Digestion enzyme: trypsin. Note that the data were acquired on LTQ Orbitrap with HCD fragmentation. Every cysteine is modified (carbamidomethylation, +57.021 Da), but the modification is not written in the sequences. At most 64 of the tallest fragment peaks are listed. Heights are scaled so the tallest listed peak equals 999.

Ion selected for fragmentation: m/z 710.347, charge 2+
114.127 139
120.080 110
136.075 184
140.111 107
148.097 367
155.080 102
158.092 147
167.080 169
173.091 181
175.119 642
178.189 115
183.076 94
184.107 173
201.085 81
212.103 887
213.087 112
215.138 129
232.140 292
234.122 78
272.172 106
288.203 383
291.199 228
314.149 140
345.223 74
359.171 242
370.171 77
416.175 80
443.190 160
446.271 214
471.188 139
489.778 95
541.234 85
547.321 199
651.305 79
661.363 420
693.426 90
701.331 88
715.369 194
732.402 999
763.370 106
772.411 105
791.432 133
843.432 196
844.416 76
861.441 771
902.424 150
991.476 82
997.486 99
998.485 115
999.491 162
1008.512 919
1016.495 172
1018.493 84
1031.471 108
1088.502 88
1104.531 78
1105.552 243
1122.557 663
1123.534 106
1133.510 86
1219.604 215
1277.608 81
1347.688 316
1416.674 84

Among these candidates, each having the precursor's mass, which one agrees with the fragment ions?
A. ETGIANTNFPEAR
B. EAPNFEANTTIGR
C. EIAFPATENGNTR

Option B. Matched fragment ions of the b and y series: 1 for A, 12 for B and 1 for C.

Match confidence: 99%
Peak annotations: 732.402: y7, 1008.512: y9, 212.103: int(PN), 861.441: y8, 1122.557: y10, 175.119: y1, 661.363: y6, 232.140: y2, 359.171: int(PNF), 1219.604: y11, 446.271: y4, 547.321: y5, 843.432: y8-H2O, 715.369: y7-NH3, 173.091: a2, 184.107: int(PN-CO), 158.092: y1-NH3, 215.138: int(TI), 120.080: imm(F), 183.076: b2-H2O, 701.331: precursor-H2O++, 541.234: b5-H2O, 991.476: y9-NH3, 201.085: b2, 416.175: int(EANT), 1104.531: y10-H2O, 844.416: y8-NH3, 345.223: y3